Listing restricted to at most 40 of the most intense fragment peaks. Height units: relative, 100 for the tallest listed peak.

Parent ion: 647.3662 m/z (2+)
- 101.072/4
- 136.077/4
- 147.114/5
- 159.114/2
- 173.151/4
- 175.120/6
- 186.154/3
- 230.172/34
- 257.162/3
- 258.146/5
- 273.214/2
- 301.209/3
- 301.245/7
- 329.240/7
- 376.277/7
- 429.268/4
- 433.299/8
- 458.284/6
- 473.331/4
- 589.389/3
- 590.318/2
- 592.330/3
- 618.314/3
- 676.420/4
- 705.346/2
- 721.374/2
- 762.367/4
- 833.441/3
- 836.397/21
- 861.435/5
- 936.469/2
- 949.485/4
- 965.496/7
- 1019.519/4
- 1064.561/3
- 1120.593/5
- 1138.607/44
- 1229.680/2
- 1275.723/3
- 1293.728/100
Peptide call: [TMT6plex]-VEC[Carbamidomethyl]SGVGK[TMT6plex] (99%)
Mods: a TMT 6/10/11-plex tag on the N-terminus, carbamidomethylation on C3 and a TMT 6/10/11-plex tag on K8
Share of listed intensity explained: 59%
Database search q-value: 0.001
Stretches of unproven order: none
Assignments: 230.172 whole tag, 301.245 a1, 329.240 b1, 376.277 y1, 433.299 y2, 458.284 b2, 589.389 y4, 590.318 a3, 618.314 b3, 676.420 y5, 705.346 b4, 762.367 b5, 833.441 a6, 861.435 b6, 965.496 y7, 1293.728 precursor

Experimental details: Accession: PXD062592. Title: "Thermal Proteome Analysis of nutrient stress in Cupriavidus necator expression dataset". Organism: Cupriavidus necator H16. Sample details: strain: H16; material: cells. The protease here was trypsin. Spectra were acquired on Q Exactive. Charge deconvolution was applied to those fragments whose charge was readable.